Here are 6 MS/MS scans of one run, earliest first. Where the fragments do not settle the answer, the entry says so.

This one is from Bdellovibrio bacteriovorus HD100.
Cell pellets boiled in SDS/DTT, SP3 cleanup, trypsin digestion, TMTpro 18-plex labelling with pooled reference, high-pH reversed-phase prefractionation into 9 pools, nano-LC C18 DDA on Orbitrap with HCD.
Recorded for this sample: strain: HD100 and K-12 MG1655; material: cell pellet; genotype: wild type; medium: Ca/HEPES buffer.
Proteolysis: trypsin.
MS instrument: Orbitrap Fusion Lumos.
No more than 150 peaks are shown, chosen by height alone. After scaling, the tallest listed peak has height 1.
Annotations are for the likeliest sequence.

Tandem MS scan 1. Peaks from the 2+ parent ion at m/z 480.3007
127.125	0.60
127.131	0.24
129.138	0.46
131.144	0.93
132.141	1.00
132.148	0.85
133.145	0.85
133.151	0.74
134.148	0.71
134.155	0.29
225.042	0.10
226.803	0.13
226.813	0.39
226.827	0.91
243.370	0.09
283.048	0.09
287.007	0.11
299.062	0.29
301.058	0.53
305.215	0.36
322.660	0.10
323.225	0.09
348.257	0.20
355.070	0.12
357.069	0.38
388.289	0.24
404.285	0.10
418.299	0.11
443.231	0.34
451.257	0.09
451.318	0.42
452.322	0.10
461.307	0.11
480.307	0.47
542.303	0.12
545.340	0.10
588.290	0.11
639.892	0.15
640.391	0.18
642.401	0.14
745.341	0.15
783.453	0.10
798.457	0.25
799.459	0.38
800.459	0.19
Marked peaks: nothing assigned
Leading candidate: unknown
Precursor neutral mass: 958.587 Da

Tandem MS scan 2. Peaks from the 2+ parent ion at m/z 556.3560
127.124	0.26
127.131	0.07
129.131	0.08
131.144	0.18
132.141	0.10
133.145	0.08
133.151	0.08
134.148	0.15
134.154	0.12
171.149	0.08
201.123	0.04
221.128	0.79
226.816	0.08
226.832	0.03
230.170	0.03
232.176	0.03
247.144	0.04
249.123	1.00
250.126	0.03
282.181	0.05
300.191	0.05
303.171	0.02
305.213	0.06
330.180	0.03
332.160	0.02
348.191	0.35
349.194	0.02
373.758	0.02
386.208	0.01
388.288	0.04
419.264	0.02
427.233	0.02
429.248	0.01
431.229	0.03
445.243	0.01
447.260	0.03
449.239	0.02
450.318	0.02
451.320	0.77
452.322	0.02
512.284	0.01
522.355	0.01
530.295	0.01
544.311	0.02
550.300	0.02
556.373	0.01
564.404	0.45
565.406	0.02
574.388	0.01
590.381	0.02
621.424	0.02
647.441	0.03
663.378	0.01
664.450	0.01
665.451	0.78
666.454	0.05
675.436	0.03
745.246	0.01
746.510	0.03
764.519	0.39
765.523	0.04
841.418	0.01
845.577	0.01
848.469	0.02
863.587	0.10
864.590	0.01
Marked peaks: nothing assigned
Leading candidate: no reliable match
Precursor neutral mass: 1110.697 Da

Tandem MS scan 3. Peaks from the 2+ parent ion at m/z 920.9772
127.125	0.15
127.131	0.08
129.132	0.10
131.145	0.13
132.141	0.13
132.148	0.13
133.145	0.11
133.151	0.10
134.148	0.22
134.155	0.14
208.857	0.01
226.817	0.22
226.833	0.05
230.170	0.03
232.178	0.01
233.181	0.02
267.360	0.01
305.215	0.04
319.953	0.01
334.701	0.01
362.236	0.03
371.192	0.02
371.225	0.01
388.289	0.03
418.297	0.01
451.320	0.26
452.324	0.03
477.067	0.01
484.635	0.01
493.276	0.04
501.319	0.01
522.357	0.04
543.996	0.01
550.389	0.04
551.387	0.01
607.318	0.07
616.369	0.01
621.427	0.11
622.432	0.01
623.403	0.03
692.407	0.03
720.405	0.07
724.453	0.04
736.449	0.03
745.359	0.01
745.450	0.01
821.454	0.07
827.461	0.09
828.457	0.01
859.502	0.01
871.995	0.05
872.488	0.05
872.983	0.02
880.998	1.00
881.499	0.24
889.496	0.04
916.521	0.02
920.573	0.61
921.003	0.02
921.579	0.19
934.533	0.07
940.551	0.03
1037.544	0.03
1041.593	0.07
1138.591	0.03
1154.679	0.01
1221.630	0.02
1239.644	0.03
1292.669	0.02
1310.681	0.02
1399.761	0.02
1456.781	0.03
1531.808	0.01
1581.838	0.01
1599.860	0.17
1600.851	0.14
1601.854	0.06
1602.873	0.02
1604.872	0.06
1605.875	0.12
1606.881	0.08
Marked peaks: nothing assigned
Leading candidate: none found
Precursor neutral mass: 1839.940 Da

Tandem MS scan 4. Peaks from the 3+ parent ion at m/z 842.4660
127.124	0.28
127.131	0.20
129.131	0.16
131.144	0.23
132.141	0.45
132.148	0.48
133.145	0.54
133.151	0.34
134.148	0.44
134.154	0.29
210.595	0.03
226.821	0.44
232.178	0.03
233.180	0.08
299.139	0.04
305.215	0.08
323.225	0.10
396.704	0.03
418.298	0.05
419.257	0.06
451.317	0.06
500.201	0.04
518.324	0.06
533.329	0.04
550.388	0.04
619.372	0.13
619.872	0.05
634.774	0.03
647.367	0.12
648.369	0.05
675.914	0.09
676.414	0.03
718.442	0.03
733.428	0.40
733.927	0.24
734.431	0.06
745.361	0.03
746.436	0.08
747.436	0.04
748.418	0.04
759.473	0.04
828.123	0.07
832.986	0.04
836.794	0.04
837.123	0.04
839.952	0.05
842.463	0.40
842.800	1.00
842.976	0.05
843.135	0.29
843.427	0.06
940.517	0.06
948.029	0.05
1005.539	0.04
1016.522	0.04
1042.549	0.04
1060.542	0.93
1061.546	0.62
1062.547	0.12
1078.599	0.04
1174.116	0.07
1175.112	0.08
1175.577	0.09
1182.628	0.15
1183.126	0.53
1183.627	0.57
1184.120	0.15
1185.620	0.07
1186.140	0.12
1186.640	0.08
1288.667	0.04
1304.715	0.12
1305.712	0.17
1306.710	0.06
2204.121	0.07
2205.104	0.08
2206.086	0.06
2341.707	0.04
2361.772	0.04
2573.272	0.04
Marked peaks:
1060.54 → y8
1175.58 → y9
1288.67 → y10
419.26 → b1
518.32 → b2
647.37 → b3
748.42 → b4
619.37 → b6^2+
675.91 → b7^2+
733.43 → b8^2+
948.03 → b12-NH3^2+
836.79 → p-NH3^3+
842.46 → p^3+
718.44 → GK[+304.2071]ID internal
305.22 → tag ion
127.12 → tag reporter
127.13 → tag reporter
129.13 → tag reporter
131.14 → tag reporter
132.14 → tag reporter
132.15 → tag reporter
133.15 → tag reporter
133.15 → tag reporter
134.15 → tag reporter
134.15 → tag reporter
619.87 → b6^2+ M+1
648.37 → b3 M+1
676.41 → b7^2+ M+1
733.93 → b8^2+ M+1
734.43 → b8^2+ M+2
837.12 → p-NH3^3+ M+1
842.80 → p^3+ M+1
843.14 → p^3+ M+2
1061.55 → y8 M+1
1062.55 → y8 M+2
Leading candidate: [+304.2071]-NVETGK[+304.2071]IDPTFTIYYR
Chance of being right: 90%
Also possible: n/a
Precursor neutral mass: 2524.376 Da

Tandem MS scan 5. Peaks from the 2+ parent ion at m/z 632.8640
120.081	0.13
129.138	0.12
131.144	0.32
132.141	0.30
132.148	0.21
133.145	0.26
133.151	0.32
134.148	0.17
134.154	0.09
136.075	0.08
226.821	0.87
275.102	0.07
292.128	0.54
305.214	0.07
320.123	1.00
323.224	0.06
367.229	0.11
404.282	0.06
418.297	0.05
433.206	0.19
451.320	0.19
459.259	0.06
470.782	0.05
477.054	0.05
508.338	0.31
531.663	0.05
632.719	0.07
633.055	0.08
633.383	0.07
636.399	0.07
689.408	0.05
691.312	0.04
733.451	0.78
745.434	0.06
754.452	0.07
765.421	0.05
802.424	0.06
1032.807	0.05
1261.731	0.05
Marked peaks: nothing assigned
Leading candidate: no reliable match
Precursor neutral mass: 1263.713 Da

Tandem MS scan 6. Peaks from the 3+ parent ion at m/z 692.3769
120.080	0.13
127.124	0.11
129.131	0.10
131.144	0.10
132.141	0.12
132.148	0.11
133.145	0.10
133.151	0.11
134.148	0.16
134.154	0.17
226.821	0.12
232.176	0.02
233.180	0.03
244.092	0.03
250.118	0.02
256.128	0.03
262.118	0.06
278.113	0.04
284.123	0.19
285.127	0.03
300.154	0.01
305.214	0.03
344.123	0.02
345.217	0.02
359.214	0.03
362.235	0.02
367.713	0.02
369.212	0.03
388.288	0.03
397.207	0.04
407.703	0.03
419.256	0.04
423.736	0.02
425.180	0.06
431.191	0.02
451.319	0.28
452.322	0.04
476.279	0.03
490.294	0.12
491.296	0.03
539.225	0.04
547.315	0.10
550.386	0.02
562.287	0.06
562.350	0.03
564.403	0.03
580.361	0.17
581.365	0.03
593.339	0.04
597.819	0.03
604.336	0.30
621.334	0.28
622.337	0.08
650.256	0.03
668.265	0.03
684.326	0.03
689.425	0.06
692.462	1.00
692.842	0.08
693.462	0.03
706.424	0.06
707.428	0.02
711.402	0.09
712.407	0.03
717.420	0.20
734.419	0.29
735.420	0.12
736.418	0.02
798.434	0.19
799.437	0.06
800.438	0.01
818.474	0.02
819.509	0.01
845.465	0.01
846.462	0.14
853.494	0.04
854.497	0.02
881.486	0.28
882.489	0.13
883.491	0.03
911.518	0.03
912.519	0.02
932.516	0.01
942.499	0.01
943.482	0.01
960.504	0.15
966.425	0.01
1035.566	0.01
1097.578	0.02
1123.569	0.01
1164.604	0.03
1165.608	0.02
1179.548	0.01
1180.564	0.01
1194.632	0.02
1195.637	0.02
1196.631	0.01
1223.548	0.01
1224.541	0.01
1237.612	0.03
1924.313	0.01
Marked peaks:
451.32 → y1
580.36 → y2
711.40 → y3
798.43 → y4
911.52 → y5
1097.58 → y7
1194.63 → y8
597.82 → y8^2+
362.24 → b1
490.29 → b2
621.33 → b3
734.42 → b4
881.49 → b5
1035.57 → b7
1164.60 → b8
562.35 → y2-H2O
593.34 → a3
706.42 → a4
853.49 → a5
284.12 → PGE internal
300.15 → GEI internal
397.21 → PGEI internal
431.19 → FPGE internal
120.08 → immonium F
305.21 → tag ion
127.12 → tag reporter
129.13 → tag reporter
131.14 → tag reporter
132.14 → tag reporter
132.15 → tag reporter
133.15 → tag reporter
133.15 → tag reporter
134.15 → tag reporter
134.15 → tag reporter
285.13 → PGE internal M+1
452.32 → y1 M+1
491.30 → b2 M+1
581.37 → y2 M+1
622.34 → b3 M+1
707.43 → a4 M+1
712.41 → y3 M+1
735.42 → b4 M+1
736.42 → b4 M+2
799.44 → y4 M+1
800.44 → y4 M+2
854.50 → a5 M+1
882.49 → b5 M+1
883.49 → b5 M+2
912.52 → y5 M+1
1165.61 → b8 M+1
1195.64 → y8 M+1
1196.63 → y8 M+2
Leading candidate: [+304.2071]-GQMIFPGEISMEK[+304.2071]
Chance of being right: 99%
Also possible: n/a
Precursor neutral mass: 2074.109 Da